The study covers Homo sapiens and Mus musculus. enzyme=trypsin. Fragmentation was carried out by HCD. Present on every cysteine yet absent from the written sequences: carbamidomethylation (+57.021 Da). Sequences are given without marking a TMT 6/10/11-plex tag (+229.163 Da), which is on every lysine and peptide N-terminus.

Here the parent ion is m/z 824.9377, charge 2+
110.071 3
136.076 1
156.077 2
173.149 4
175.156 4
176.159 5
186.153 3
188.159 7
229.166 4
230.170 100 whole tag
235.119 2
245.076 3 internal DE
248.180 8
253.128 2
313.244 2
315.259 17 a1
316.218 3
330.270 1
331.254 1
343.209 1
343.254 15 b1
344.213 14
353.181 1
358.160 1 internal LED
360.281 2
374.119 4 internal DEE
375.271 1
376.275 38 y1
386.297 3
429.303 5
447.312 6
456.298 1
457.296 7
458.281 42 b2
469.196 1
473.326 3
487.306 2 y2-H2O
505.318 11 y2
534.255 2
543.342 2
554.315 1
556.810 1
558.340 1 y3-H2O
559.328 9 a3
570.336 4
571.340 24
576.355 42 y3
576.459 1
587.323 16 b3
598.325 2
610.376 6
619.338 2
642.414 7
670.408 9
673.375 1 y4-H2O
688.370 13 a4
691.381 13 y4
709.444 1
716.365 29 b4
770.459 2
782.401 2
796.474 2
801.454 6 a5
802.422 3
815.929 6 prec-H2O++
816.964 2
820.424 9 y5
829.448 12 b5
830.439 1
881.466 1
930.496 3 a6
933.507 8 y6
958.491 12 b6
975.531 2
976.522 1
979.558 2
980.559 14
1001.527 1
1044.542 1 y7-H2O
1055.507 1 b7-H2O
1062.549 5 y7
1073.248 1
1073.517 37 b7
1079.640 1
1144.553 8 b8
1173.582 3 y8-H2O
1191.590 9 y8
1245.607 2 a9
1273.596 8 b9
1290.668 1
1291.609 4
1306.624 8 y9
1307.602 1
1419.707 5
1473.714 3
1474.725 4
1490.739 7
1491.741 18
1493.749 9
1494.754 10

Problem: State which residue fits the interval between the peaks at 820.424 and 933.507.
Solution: A residue mass of 113.084, that of leucine or isoleucine (L/I), matches the observed gap of 113.083.

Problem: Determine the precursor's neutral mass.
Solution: The calculation (m/z − 1.00728) × 2 returns 1647.861 Da.

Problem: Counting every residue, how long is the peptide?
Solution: 10 amino acid residues.

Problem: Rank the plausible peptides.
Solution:
  LDEELEDAEK: 0.99